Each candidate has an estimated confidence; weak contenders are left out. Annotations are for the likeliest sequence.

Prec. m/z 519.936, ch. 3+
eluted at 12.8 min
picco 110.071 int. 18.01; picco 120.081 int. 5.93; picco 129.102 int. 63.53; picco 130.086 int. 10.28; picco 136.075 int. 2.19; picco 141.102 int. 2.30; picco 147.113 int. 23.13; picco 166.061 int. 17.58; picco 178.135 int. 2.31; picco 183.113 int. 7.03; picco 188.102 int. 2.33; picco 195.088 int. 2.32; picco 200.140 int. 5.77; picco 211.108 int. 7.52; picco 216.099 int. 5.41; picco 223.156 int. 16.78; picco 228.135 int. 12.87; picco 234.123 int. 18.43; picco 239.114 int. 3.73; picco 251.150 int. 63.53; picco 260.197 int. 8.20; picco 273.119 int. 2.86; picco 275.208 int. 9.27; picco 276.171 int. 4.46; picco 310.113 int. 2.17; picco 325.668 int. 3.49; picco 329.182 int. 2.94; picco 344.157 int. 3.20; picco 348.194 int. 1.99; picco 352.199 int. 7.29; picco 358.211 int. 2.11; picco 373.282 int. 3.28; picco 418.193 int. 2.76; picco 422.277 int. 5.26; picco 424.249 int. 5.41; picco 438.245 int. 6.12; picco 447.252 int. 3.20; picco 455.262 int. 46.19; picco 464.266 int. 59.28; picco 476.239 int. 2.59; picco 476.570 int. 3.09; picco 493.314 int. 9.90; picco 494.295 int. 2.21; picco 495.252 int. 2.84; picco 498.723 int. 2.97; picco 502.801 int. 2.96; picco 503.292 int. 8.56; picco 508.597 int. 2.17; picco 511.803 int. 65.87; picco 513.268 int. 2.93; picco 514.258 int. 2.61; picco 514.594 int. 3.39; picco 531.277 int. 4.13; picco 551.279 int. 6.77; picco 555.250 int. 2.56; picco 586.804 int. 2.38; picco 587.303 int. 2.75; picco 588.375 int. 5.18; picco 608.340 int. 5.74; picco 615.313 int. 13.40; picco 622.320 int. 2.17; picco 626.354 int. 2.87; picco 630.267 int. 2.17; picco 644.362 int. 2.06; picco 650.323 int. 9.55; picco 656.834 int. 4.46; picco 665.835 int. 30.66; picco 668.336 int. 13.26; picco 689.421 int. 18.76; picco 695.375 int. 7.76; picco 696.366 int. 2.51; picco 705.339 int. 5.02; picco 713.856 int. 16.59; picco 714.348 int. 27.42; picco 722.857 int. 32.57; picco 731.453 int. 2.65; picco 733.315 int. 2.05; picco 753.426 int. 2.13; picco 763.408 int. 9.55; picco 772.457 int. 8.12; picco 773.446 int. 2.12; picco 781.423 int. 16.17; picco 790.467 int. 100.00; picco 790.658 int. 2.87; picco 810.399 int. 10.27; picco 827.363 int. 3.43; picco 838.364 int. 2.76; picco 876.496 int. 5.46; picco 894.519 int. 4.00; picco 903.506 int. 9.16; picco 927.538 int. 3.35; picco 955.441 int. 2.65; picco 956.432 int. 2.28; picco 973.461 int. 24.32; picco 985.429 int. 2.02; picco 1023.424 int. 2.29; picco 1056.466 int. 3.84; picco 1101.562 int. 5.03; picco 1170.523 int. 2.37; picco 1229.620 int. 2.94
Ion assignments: 129.102: y1-H2O | 722.857: y13 2+ | 665.835: y12 2+ | 714.348: y13-NH3 2+ | 973.461: y8 | 147.113: y1 | 713.856: y13-H2O 2+ | 615.313: y11 2+ | 228.135: b2 | 130.086: y1-NH3 | 810.399: y7 | 493.314: y4 | 275.208: y2 | 695.375: y6 | 211.108: b2-NH3 | 551.279: y9 2+ | 120.081: immonium F | 200.140: a2 | 608.340: y5 | 422.277: y3 | 1101.562: y9 | 656.834: y12-H2O 2+ | 514.594: precursor-NH3 3+ iso1 | 344.157: internal NTGA | 329.182: b3 | 1229.620: y11 | 273.119: internal NTG | 587.303: y10 2+ iso1 | 955.441: y8-H2O | 514.258: precursor-NH3 3+ | 586.804: y10 2+ | 956.432: y8-NH3 | 136.075: immonium Y | 358.211: internal TGAK | 348.194: y6 2+
Putative peptide: INTGAKYDSDAFKK (99%)
PTMs: none
Elemental formula: C69H108N18O23
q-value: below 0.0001
Protein match: DNA topoisomerase (ATP-hydrolyzing) (Amuc_1194, B2URD4)
Precursor neutral mass: 1556.786 Da
Residues whose order the peaks leave open: none
Probably co-isolated: LHTTSQLLK [z=2] - 251.150: b2 | 260.197: y2 | 352.199: b3 | 373.282: y3 | 588.375: y5 | 668.336: b6 | 689.421: y6 | 781.423: b7 | 790.467: y7

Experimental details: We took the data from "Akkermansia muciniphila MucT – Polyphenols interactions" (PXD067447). Organism: Akkermansia muciniphila ATCC BAA-835. Experimental condition: strain: MucT (ATCC BAA-835); material: cells; medium: basal medium; treatment: vehicle control; time: 12 h. Proteins were cut into peptides with trypsin. Run on Orbitrap Exploris 480, fragmented with HCD.